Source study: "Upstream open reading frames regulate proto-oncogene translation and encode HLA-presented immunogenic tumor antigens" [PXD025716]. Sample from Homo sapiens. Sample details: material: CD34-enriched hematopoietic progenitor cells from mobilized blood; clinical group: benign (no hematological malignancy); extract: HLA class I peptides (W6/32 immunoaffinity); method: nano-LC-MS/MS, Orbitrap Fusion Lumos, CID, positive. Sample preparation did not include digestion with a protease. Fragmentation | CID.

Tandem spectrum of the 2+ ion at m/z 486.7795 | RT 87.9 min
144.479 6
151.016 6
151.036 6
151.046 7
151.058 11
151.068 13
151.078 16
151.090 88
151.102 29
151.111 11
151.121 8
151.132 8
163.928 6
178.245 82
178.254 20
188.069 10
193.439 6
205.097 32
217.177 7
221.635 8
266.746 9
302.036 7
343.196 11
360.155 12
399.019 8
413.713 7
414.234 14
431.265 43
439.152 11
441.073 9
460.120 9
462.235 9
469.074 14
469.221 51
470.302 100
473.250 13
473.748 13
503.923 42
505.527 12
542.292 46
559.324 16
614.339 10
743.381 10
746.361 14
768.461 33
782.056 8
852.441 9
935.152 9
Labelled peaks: 542.292 (b6), 431.265 (y3), 768.461 (b8), 205.097 (y1), 559.324 (y4), 414.234 (b5), 343.196 (b4)
Leading candidate: ATAVAQLLW (firm)
Modified residues: none; Elemental formula: C46H73N11O12; Theoretical neutral mass: 971.5440 Da; Precursor error: +0.4 ppm; Matched intensity: 21%; Bond coverage: 4 of 8; From protein: Valine--tRNA ligase (VARS1, P26640); Observed mass: 971.544 Da; Stretches of unproven order: A1-V4